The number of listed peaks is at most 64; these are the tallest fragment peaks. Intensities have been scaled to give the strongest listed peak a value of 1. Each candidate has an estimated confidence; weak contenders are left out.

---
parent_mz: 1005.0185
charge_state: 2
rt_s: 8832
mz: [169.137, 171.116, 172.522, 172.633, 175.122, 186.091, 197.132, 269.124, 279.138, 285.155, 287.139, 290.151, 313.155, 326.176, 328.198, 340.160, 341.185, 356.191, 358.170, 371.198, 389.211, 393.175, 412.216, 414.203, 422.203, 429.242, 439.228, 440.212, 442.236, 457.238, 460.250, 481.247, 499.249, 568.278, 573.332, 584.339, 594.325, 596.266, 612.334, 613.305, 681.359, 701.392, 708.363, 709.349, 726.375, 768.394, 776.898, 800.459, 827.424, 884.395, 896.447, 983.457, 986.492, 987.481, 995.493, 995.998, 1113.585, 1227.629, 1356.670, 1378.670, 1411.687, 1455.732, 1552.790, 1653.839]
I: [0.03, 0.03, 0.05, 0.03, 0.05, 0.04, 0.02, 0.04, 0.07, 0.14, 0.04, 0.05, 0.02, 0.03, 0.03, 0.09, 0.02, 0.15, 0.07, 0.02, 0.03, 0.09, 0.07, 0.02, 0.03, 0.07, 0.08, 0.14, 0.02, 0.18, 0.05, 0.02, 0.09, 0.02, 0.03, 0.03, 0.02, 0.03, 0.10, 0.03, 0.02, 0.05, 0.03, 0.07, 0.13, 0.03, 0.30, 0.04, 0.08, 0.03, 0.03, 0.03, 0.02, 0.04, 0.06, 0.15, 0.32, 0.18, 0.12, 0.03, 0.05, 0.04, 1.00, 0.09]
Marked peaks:
389.211 y3 +VDR
460.250 y4 +A
573.332 y5 +L
701.392 y6 +Q
800.459 y7 +V
1113.585 y10 +PSE
1227.629 y11 +N
1356.670 y12 +E
1455.732 y13 +V
1552.790 y14 +P
776.898 y14^2+
1653.839 y15 +T
827.424 y15^2+
285.155 b3 +AVN
356.191 b4 +A
457.238 b5 +T
896.447 b9
371.198 y3-18
442.236 y4-18
439.228 b5-18
440.212 b5-17
328.198 a4
429.242 a5
Best hit: AVNATPVENPSEVQLAVDR, probability 0.99
Modified residues: none; Monoisotopic mass: 2008.0225 Da; Matched intensity: 62%; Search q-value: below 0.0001; Neutral mass: 2008.022 Da; Residues the ladder does not order: A1-N3, P10-E12, V17-R19

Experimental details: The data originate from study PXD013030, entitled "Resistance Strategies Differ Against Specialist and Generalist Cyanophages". Proteins extracted in 2% SDC with sonication, reduced, alkylated and digested twice with trypsin, desalted on C18 tips; label-free reverse-phase nanoLC (180 min gradient) on a Q Exactive Plus, positive mode, top-10 HCD. The sample: organism: Synechococcus; treatment: cyanophage infection. The digest was prepared with trypsin. Note that fragmentation was by HCD.